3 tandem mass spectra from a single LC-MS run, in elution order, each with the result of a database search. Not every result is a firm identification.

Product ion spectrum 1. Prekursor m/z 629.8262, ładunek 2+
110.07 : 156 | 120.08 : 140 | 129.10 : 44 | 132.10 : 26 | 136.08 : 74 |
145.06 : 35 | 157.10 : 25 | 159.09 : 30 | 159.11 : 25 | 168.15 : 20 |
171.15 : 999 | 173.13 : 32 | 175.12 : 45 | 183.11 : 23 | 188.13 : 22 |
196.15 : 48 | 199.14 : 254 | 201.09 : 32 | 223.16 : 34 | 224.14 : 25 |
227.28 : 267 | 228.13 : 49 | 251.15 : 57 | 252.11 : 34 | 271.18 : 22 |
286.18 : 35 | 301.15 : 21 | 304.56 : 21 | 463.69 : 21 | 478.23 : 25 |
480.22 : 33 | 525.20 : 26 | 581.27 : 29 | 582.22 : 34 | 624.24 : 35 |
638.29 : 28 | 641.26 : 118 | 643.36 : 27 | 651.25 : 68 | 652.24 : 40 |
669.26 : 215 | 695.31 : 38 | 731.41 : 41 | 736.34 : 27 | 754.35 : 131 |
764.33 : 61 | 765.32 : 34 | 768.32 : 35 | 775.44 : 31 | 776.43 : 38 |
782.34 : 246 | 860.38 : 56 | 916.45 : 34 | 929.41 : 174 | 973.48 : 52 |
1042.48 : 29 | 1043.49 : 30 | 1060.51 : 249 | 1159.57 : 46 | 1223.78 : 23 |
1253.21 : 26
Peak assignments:
m/z 110.07: H immonium
m/z 120.08: F immonium
m/z 132.10: y1
m/z 145.06: int SG
m/z 171.15: a2
m/z 199.14: b2
m/z 223.16: int HL-CO
m/z 251.15: int HL
m/z 252.11: int NH
m/z 286.18: b3
m/z 301.15: int VSGG
m/z 478.23: y9-H2O 2+
m/z 480.22: int DNHL
m/z 643.36: y5
m/z 916.45: y8
m/z 973.48: y9
m/z 1043.49: y10-NH3
m/z 1060.51: y10
m/z 1159.57: y11
Candidate: VVSGGTDNHLFL
Confidence in the match: 0.99

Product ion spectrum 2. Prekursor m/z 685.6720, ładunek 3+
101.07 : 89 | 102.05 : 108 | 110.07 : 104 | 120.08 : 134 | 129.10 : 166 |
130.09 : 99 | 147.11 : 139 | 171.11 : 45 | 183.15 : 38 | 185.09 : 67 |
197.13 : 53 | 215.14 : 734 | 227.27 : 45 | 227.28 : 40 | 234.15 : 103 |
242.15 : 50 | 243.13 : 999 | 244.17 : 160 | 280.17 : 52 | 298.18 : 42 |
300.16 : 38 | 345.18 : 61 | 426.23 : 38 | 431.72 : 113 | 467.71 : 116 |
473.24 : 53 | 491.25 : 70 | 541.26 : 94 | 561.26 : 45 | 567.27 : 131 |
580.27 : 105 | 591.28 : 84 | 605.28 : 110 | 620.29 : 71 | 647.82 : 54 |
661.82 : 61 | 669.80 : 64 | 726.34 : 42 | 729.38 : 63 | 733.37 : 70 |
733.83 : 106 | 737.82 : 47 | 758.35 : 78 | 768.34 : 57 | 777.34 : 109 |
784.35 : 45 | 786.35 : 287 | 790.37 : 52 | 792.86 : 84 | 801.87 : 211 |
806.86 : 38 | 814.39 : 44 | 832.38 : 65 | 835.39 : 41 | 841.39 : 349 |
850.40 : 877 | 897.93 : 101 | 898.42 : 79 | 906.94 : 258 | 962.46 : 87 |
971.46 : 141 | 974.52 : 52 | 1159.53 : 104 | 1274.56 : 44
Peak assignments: -
Candidate: no confident match

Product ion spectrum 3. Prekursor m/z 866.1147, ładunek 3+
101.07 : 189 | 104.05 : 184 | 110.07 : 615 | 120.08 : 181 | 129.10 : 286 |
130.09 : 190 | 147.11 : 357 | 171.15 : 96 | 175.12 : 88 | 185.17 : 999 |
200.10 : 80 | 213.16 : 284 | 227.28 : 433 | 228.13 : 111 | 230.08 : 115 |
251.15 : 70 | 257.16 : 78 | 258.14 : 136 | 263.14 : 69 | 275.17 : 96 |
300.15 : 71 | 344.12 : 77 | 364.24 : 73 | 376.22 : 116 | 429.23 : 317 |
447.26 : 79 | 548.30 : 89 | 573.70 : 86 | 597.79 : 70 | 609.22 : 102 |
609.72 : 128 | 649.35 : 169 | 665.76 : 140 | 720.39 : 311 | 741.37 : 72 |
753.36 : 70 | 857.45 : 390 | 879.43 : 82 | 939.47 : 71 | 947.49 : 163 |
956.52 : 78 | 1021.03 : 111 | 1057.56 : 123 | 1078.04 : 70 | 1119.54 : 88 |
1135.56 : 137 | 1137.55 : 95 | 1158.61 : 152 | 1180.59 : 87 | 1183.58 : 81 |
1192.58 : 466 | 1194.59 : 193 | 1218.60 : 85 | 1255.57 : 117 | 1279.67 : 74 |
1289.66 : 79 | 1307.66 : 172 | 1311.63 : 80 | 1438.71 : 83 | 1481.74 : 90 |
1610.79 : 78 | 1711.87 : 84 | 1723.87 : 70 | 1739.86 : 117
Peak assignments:
m/z 101.07: Q immonium
m/z 104.05: M immonium
m/z 110.07: H immonium
m/z 120.08: F immonium
m/z 129.10: y1-H2O
m/z 130.09: y1-NH3
m/z 147.11: y1
m/z 185.17: a2
m/z 213.16: b2
m/z 228.13: int IN
m/z 230.08: int ND
m/z 257.16: y2-H2O
m/z 258.14: y2-NH3
m/z 275.17: y2
m/z 344.12: int NDN
m/z 376.22: y3
m/z 429.23: y8 2+
m/z 447.26: y4
m/z 548.30: y5
m/z 649.35: y6
m/z 720.39: y7
m/z 857.45: y8
m/z 947.49: y18 2+
m/z 956.52: y9
m/z 1021.03: y19 2+
m/z 1057.56: y10
m/z 1078.04: y20 2+
m/z 1119.54: b10-H2O
m/z 1135.56: y21 2+
m/z 1137.55: b10
m/z 1158.61: y11
m/z 1183.58: y22-H2O 2+
m/z 1192.58: y22 2+
m/z 1279.67: a12
m/z 1289.66: y12
m/z 1307.66: b12
m/z 1438.71: b13
m/z 1610.79: y15
m/z 1711.87: a16
m/z 1723.87: y16
m/z 1739.86: b16
Candidate: VINDNFGIIEGLMTTVHATTATQK plus a sodium ion in place of a proton (+21.982 Da), site not determined
Confidence in the match: 0.90

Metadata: Digestion of the proteins employed trypsin. The technique used to fragment the peptides was HCD.